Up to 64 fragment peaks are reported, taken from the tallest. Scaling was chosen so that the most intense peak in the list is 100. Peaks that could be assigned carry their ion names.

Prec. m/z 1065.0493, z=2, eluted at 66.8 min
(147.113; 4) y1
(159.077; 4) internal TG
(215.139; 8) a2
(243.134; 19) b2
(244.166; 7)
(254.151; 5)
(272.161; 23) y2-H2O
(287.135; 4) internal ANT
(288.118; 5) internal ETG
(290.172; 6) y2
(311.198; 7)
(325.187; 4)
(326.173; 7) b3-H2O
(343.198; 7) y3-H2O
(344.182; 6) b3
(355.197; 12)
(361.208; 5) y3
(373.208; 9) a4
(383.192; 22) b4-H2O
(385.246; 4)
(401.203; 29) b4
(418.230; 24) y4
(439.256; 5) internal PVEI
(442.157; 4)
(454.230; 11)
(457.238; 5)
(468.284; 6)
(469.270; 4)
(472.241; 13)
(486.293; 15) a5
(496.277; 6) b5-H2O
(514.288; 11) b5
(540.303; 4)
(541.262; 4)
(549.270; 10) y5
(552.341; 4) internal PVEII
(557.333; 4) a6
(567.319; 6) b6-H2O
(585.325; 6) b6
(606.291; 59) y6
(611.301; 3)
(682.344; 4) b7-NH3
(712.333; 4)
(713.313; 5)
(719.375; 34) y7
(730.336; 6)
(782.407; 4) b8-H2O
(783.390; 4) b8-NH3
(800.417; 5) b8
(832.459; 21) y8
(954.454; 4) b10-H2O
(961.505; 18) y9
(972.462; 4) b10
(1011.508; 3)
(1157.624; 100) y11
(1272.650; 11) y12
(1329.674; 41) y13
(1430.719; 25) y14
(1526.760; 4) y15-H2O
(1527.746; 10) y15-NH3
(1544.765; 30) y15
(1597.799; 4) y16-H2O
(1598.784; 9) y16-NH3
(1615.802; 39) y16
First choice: IETGIANTGDPVEIIGMGAE[Methyl]K
P(correct): 90%
PTMs: methylation on E20
Chemical formula: C91H153N23O33S
Calculated monoisotopic mass: 2128.0722 Da
Source protein: Elongation factor Tu (tuf, A0A1H4J9K4)
Protein positions: 232-252
Measured neutral mass: 2128.084 Da
Order not shown by the fragments: I1-E2, P11-V12

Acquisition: Material from Maribacter sp. MAR_2009_72 was analysed. Conditions of this sample: strain: MAR_2009_72 (DSM 29384); material: cells; medium: HaHa_100V with 0.3 g/L casamino acids; treatment: galactose; dose: 2 g/L; time: harvest at OD600 0.25. Digest: trypsin. MS2 spectra: HCD, acquired on Q Exactive HF.